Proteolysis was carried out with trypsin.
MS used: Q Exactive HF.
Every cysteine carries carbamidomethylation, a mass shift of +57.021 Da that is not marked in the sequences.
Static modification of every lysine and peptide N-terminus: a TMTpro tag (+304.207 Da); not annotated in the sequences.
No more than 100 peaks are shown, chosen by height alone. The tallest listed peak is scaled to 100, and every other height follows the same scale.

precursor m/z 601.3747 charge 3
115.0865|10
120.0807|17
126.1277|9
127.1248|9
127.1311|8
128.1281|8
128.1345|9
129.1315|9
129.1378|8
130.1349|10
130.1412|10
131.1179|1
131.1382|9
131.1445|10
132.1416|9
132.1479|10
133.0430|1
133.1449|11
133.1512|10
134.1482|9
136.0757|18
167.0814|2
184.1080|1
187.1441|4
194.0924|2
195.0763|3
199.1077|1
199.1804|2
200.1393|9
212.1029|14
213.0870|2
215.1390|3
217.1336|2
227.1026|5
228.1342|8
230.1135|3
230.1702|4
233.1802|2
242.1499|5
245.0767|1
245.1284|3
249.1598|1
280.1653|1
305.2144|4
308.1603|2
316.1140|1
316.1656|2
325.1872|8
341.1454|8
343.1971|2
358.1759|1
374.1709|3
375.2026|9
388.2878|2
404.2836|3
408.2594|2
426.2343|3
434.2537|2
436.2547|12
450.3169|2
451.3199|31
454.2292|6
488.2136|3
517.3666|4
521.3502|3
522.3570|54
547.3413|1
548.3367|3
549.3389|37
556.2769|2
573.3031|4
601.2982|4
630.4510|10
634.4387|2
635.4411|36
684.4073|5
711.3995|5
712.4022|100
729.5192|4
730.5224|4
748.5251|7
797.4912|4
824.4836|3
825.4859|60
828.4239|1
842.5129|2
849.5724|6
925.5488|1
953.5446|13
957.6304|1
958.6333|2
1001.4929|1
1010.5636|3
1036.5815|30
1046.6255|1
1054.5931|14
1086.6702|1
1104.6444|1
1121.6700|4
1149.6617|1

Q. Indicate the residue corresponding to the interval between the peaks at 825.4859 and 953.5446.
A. Gap: 128.0587 | Match: glutamine (Q) | Residue mass: 128.0586

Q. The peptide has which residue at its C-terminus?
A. That is lysine (K).

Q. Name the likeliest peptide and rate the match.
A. MIYLQTLLAK
P(correct): 0.99
Other contenders: -

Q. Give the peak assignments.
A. tag reporter 126.1277, tag reporter 127.1248, tag reporter 127.1311, tag reporter 128.1281, tag reporter 128.1345, tag reporter 129.1315, tag reporter 129.1378, tag reporter 130.1349, tag reporter 130.1412, tag reporter 131.1382, tag reporter 131.1445, tag reporter 132.1416, tag reporter 132.1479, tag reporter 133.1449, tag reporter 133.1512, tag reporter 134.1482, immonium Y 136.0757, int TL-CO 187.1441, int QT-H2O 212.1029, int TL 215.1390, int QT 230.1135, int LQ 242.1499, cleaved tag 305.2144, int LQT-H2O 325.1872, int LQT 343.1971, a1 408.2594, b1 436.2547, y1 451.3199, y2 522.3570, b2 549.3389, y3 635.4411, a3 684.4073, b3 712.4022, y4 748.5251, a4 797.4912, b4 825.4859, y5 849.5724, a5 925.5488, b5 953.5446, b6-H2O 1036.5815, b6 1054.5931, b7-H2O 1149.6617

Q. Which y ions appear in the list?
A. y1, y2, y3, y4 and y5.